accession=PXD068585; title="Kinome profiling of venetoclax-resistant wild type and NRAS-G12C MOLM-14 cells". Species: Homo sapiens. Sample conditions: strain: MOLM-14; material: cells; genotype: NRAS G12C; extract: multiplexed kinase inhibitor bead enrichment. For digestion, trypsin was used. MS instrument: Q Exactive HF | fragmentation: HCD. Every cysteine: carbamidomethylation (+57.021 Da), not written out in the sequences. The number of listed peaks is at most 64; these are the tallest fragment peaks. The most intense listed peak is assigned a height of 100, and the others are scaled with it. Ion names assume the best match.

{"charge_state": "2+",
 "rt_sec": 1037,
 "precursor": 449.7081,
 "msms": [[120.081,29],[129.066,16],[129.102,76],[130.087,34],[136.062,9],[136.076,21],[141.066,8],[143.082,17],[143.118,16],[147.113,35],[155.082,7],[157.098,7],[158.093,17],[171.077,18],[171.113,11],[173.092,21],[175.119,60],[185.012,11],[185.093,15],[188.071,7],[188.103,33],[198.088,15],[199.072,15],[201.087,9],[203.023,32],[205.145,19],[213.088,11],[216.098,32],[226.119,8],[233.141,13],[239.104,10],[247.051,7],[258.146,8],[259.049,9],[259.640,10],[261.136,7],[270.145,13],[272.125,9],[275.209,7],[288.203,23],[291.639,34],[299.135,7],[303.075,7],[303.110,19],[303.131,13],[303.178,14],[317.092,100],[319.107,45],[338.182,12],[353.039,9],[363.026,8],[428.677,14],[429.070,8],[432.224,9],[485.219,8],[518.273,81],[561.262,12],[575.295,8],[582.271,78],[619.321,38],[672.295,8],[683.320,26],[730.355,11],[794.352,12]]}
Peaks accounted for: 175.119 is y1 +R; 338.182 is y2 +Y; 485.219 is y3 +M[+15.9949]; 582.271 is y4 +P; 291.639 is y4++; 683.320 is y5 +T; 216.098 is b2 +NT; 158.093 is y1-NH3; 518.273 is y4-CH4SO; 259.640 is y4-CH4SO++; 619.321 is y5-CH4SO; 198.088 is b2-H2O; 199.072 is b2-NH3; 299.135 is b3-H2O; 188.103 is a2; 136.076 is imm(Y)
Sequence: NTTPM[+15.9949]YR
Probability: 99%
Monoisotopic mass: 897.4015 Da; Mass error: +0.2 ppm; Cleavages seen: 5 of 6; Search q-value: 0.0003; From protein: Cyclin-G-associated kinase (GAK, O14976); Residues: 221-227; Taxon: Homo sapiens; Observed mass: 897.402 Da; Residues whose order the peaks leave open: N1-T2